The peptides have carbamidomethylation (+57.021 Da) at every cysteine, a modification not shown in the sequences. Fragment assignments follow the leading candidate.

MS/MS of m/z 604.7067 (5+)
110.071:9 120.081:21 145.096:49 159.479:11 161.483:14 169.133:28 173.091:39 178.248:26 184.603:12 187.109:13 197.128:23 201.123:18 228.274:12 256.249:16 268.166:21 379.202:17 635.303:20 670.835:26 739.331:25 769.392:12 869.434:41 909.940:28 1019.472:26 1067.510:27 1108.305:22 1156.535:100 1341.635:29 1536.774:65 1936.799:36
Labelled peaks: y9 (1019.472) | y12^2 +AIH (670.835) | y14 +PV (1536.774) | b10 (1156.535) | b11^2 +I (635.303) | int. PVA (268.166) | Imm-H (110.071) | Imm-F (120.081)
Best match: M(ox)VEGLMHDLNITIPVAIHLDHGSSFEK 35%; alternatively MVEGLM(ox)HDLNITIPVAIHLDHGSSFEK 25%
The peaks do not settle the modification site.

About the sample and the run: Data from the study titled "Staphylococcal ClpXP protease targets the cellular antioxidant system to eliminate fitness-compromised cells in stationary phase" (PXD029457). Organism: Staphylococcus aureus. Protease for the digest: trypsin. The data come from Orbitrap Fusion Lumos.